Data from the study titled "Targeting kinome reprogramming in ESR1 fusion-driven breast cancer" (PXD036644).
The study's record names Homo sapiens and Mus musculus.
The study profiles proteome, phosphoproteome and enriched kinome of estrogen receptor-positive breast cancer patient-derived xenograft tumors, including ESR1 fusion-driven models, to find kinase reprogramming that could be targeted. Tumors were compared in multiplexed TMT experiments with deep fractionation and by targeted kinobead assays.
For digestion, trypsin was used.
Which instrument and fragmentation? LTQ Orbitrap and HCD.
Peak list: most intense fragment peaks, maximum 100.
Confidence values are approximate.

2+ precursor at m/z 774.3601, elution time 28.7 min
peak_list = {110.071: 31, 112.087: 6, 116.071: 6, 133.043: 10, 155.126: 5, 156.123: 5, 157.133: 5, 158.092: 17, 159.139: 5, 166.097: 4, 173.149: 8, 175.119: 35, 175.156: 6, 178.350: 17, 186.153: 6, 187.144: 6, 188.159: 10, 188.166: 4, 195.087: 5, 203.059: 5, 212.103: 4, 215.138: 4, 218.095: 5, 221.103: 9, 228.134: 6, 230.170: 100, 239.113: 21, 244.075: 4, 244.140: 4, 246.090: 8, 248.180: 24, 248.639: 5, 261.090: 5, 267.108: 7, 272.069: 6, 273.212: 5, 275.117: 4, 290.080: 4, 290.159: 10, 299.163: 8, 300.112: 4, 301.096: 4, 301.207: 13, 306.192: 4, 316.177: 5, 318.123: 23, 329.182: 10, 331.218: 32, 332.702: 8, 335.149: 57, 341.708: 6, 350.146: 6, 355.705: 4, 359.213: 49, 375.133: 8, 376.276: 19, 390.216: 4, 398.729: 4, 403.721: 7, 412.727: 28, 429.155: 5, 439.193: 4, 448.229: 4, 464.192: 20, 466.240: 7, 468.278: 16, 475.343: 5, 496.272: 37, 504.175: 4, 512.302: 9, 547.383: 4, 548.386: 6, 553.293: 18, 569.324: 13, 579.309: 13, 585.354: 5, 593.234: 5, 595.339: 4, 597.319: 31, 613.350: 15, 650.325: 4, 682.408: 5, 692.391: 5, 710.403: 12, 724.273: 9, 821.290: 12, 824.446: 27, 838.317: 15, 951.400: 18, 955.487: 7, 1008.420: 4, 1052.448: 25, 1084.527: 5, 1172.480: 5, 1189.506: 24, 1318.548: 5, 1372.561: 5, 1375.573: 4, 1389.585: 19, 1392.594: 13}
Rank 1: [TMT6plex]-EHTINMEEC[Carbamidomethyl]R
Confidence in the match: 0.99
Calculated monoisotopic mass: 1546.7071 Da | Error: -0.9 ppm | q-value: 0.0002 | Source protein: Interferon-induced 35 kDa protein (IFI35, P80217) | Residues: 99-108 | Organism: Homo sapiens | Neutral mass: 1546.706 Da
Matched peaks: {"175.119": "y1", "335.149": "y2", "464.192": "y3", "593.234": "y4", "724.273": "y5", "838.317": "y6", "951.400": "y7", "1052.448": "y8", "1189.506": "y9", "359.213": "b1", "496.272": "b2", "597.319": "b3", "710.403": "b4", "824.446": "b5", "412.727": "b5²⁺", "955.487": "b6", "1084.527": "b7", "158.092": "y1-NH3", "318.123": "y2-NH3", "821.290": "y6-NH3", "1172.480": "y9-NH3", "579.309": "b3-H2O", "692.391": "b4-H2O", "403.721": "b5-H2O²⁺", "331.218": "a1", "468.278": "a2", "569.324": "a3", "682.408": "a4", "187.144": "internal TI-CO", "215.138": "internal TI", "218.095": "internal NM-CO", "221.103": "internal HT-H2O", "228.134": "internal IN", "239.113": "internal HT", "246.090": "internal NM", "261.090": "internal ME", "272.069": "internal EC[Carbamidomethyl]-H2O", "290.080": "internal EC[Carbamidomethyl]", "329.182": "internal TIN", "375.133": "internal NME", "466.240": "internal HTIN", "504.175": "internal NMEE", "110.071": "H immonium", "112.087": "R-NH3 immonium", "133.043": "C(cam) immonium", "230.170": "whole tag"}